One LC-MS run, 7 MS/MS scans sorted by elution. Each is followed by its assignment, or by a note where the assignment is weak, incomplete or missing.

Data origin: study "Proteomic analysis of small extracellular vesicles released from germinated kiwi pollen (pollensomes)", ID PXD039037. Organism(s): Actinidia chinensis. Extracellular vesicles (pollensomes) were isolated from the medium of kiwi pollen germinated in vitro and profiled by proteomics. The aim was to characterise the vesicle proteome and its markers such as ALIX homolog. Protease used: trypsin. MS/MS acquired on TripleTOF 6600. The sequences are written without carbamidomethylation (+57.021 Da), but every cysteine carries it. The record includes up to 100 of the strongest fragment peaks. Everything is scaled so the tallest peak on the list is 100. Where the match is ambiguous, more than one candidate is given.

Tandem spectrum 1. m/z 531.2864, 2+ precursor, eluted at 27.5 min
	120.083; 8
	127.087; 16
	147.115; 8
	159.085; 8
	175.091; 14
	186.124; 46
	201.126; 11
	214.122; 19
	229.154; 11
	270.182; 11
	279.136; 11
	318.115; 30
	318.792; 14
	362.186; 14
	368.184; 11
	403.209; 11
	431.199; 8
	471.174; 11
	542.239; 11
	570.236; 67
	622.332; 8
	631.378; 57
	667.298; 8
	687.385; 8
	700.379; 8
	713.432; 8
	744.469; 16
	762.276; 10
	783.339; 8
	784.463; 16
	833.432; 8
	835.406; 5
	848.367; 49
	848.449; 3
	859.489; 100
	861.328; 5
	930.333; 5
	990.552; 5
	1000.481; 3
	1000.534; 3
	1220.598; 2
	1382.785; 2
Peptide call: AMDIVGISQK
ID confidence: very strong
Not ruled out: none
Monoisotopic mass: 1060.5587 Da
Backbone bonds with an ion: 6 of 9
Protein's organism: Actinidia chinensis
Fragment matches: y8 at 859.489 | y6 at 631.378 | b3 at 318.115 | y7 at 744.469 | a2 at 175.091 | internal IVG at 270.182 | y1 at 147.115 | b4 at 431.199 | b7 at 700.379 | y9 at 990.552

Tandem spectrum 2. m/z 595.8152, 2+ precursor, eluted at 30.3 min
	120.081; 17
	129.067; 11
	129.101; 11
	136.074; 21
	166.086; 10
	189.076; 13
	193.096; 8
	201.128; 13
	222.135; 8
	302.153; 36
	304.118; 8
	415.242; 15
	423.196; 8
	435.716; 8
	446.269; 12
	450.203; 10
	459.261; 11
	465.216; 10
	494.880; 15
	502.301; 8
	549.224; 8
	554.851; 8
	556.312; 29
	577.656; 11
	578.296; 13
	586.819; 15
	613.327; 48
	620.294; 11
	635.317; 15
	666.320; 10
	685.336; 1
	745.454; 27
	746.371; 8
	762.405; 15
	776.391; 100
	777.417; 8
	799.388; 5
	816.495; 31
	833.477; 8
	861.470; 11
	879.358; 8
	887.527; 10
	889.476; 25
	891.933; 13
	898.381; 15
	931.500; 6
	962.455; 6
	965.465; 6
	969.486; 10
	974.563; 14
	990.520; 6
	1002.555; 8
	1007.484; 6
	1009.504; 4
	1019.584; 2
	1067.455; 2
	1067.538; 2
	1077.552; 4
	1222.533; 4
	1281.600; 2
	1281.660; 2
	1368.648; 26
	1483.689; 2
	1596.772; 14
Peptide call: GMLLYGPPGTGK
ID confidence: very strong
Not ruled out: none
Monoisotopic mass: 1189.6165 Da
Backbone bonds with an ion: 6 of 11
Fragment matches: y8 at 776.391 | y7 at 613.327 | b3 at 302.153 | y6 at 556.312 | y9 at 889.476 | imm. Y at 136.074 | b6 at 635.317 | b4 at 415.242 | prec-H2O²⁺ at 586.819 | b5 at 578.296 | y1-H2O at 129.101 | y5 at 459.261 | b10-H2O at 969.486 | y10 at 1002.555

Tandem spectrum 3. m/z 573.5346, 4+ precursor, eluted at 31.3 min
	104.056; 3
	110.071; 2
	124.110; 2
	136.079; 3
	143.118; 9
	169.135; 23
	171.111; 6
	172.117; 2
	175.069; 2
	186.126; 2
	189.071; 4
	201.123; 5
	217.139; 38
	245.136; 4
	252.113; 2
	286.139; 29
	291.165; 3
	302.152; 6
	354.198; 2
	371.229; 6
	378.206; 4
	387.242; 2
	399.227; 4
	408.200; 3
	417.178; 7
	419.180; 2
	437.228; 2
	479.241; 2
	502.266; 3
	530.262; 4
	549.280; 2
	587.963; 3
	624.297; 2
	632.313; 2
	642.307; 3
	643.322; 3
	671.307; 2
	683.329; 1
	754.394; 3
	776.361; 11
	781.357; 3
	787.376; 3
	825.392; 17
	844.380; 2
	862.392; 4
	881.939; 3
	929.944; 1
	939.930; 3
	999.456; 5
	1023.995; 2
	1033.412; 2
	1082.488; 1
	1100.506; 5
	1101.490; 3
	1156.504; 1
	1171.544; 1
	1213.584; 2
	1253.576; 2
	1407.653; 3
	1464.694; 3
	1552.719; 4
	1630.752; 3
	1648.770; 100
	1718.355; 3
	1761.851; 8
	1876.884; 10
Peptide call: IMGLDLPSGGHLTHGYYTSSGK
ID confidence: very strong
Not ruled out: none
Monoisotopic mass: 2290.1052 Da
Backbone bonds with an ion: 15 of 21
Protein's organism: Actinidia chinensis
Fragment matches: y16 at 1648.770 | a2 at 217.139 | internal GLD at 286.139 | y15²⁺ at 776.361 | y18 at 1876.884 | internal GL-CO at 143.118 | y17 at 1761.851 | internal MGLD at 417.178 | b3 at 302.152 | internal GL at 171.111 | y9 at 999.456 | y10 at 1100.506 | b2 at 245.136 | b5 at 530.262 | internal MG at 189.071 | y8 at 862.392 | y16-H2O at 1630.752 | y3 at 291.165 | a5 at 502.266 | y6 at 642.307 | y14 at 1464.694 | y13 at 1407.653 | y17³⁺ at 587.963 | imm. H at 110.071 | y5 at 479.241 | internal PSGGHL at 549.280 | y6-H2O at 624.297 | y8-H2O at 844.380 | y20²⁺ at 1023.995 | y11 at 1213.584 | internal SS at 175.069 | y18-H2O²⁺ at 929.944 | y10-H2O at 1082.488

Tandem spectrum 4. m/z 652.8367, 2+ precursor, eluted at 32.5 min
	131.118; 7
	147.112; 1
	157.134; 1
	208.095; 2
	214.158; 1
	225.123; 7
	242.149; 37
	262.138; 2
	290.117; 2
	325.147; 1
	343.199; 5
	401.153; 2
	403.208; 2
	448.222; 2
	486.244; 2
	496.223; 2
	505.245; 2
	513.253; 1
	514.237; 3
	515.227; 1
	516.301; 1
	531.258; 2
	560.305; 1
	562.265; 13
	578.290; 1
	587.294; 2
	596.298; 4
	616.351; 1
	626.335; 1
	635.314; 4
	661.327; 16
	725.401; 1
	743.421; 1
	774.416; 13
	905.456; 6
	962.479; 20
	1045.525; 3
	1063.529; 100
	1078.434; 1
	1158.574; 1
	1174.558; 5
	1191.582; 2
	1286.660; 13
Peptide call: LQTGMIVGGWDK
ID confidence: very strong
Not ruled out: none
Monoisotopic mass: 1303.6595 Da
Backbone bonds with an ion: 11 of 11
Fragment matches: y10 at 1063.529 | b2 at 242.149 | y9 at 962.479 | y6 at 661.327 | y7 at 774.416 | y5 at 562.265 | b2-NH3 at 225.123 | y8 at 905.456 | y11-NH3 at 1174.558 | b3 at 343.199 | y11²⁺ at 596.298 | b5-NH3 at 514.237 | y10-H2O at 1045.525 | b5 at 531.258 | y4 at 505.245 | y11-H2O²⁺ at 587.294 | y2 at 262.138 | internal TGM at 290.117 | y3 at 448.222 | y11 at 1191.582 | y1 at 147.112 | b5-H2O at 513.253 | a2 at 214.158 | b6-H2O at 626.335 | b7 at 743.421 | b7-H2O at 725.401 | b11 at 1158.574

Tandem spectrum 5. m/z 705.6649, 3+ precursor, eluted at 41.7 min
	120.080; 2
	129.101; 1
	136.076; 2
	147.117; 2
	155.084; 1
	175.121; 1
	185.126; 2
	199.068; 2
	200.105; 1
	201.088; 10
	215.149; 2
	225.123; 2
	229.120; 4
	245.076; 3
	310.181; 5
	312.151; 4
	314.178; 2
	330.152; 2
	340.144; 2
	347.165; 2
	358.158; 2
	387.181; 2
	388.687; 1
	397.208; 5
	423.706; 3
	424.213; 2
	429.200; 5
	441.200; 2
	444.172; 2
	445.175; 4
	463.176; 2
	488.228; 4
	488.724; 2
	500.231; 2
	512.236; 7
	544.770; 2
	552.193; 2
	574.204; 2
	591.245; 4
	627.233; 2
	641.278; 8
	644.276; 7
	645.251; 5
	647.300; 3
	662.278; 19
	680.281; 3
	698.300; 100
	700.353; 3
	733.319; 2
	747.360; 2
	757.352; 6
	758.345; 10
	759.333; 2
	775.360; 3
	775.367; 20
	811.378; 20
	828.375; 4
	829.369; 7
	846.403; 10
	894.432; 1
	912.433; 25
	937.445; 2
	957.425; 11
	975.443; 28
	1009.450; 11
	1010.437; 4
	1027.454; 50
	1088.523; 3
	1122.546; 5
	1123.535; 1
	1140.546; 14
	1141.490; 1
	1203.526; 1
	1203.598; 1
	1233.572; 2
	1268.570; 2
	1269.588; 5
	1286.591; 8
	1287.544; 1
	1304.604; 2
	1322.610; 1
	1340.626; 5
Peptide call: QAFDEAIAELDTLGEDSYK
ID confidence: very strong
Not ruled out: none
Monoisotopic mass: 2113.9692 Da
Backbone bonds with an ion: 14 of 18
Fragment matches: y6 at 698.300 | y9 at 1027.454 | b9 at 975.443 | y8 at 912.433 | y7 at 811.378 | b6 at 662.278 | y10 at 1140.546 | b9-H2O at 957.425 | y9-H2O at 1009.450 | b7-NH3 at 758.345 | b8 at 846.403 | internal EA at 201.088 | b12-H2O at 1286.591 | y5 at 641.278 | b8-NH3 at 829.369 | y4 at 512.236 | b6-H2O at 644.276 | b7-H2O at 757.352 | b6-NH3 at 645.251 | y10-H2O at 1122.546 | y11 at 1269.588 | y12 at 1340.626 | y3 at 397.208 | internal DEAI at 429.200 | y2 at 310.181 | b4-NH3 at 445.175 | y9-NH3 at 1010.437 | b5 at 591.245 | internal LD at 229.120 | y6-H2O at 680.281 | b10 at 1088.523 | b7 at 775.360 | internal DE at 245.076 | imm. F at 120.080 | b12 at 1304.604 | imm. Y at 136.076 | y12-H2O at 1322.610 | y1-H2O at 129.101 | b2 at 200.105 | y8-H2O at 894.432

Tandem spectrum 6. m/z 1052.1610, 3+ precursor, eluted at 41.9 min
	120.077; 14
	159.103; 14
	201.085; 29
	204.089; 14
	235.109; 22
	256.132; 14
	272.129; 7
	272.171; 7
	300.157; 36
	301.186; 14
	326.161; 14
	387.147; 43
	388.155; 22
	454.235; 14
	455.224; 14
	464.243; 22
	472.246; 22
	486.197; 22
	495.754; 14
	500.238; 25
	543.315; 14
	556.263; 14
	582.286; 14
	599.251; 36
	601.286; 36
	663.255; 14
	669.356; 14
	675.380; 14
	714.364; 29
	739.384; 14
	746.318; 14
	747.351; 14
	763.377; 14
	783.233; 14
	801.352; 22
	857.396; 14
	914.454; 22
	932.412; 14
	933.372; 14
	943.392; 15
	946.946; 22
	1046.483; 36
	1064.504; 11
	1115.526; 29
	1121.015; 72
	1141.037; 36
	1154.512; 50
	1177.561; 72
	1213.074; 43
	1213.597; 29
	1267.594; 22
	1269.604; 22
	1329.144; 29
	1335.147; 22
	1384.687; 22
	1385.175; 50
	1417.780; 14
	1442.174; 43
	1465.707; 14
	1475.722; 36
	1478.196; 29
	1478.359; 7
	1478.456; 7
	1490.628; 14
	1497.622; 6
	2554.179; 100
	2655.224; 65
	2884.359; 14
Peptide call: AEADLTEALNSFGRPWEINEGDGAFYGPK
ID confidence: very strong
Not ruled out: none
Monoisotopic mass: 3153.4680 Da
Backbone bonds with an ion: 16 of 28
Protein's organism: Actinidia chinensis
Fragment matches: y23 at 2554.179 | y20²⁺ at 1121.015 | y21²⁺ at 1177.561 | y24 at 2655.224 | y11 at 1154.512 | b4 at 387.147 | y22²⁺ at 1213.074 | y26²⁺ at 1442.174 | b14 at 1475.722 | internal ADL at 300.157 | b6 at 601.286 | prec-NH3³⁺ at 1046.483 | b2 at 201.085 | b11 at 1115.526 | b5 at 500.238 | internal SF at 235.109 | y4 at 464.243 | b8 at 801.352 | b9 at 914.454 | y17²⁺ at 946.946 | y12 at 1267.594 | y25²⁺ at 1384.687 | y3 at 301.186 | y7 at 739.384 | b3 at 272.129

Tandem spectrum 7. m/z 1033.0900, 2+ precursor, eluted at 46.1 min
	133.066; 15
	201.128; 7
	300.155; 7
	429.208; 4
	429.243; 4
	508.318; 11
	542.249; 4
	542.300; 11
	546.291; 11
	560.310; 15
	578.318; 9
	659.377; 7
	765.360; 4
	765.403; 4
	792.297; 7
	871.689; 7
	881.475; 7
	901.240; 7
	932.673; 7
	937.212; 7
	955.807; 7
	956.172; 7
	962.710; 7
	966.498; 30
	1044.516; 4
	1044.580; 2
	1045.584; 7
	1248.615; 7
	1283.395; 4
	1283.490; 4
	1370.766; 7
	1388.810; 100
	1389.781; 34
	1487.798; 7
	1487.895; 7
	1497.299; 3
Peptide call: TYLSLVPLLVGNVGMIFTK
ID confidence: weak
Not ruled out: none
Fragment matches: y13 at 1388.810 | y9 at 966.498 | b5-H2O at 560.310 | y4 at 508.318 | b5 at 578.318 | b6-H2O at 659.377 | y13-H2O at 1370.766